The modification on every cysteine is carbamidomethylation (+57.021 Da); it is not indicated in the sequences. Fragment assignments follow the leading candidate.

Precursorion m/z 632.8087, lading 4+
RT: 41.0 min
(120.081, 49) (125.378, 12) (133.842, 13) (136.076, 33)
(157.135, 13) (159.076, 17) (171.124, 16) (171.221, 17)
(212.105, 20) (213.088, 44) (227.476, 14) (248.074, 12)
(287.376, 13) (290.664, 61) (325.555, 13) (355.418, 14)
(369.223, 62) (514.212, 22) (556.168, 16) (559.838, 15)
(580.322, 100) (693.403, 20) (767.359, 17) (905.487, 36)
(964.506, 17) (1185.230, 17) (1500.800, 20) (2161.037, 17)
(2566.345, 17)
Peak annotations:
mz,ion
369.223,y3
580.322,y5
290.664,y5++
693.403,y6
905.487,y8
159.076,b2
767.359,b8-H2O
213.088,PD internal
514.212,PSEAE internal
120.081,immonium F
Peptide matches: {"GTPSEAEIFTTLSCEPDIPNPPR": "low, 60%", "other": "low, 40%"}
Neutral mass: 2527.206 Da

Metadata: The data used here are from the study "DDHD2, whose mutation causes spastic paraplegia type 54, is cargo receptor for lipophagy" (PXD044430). The sample originates from Homo sapiens. Experimental condition: strain: 293T; material: cell lysate; genotype: FLAG-DDHD2 overexpression; treatment: oleic acid; extract: anti-FLAG immunoprecipitation. Protease: trypsin. MS instrument: Orbitrap Fusion Lumos | fragmentation: HCD.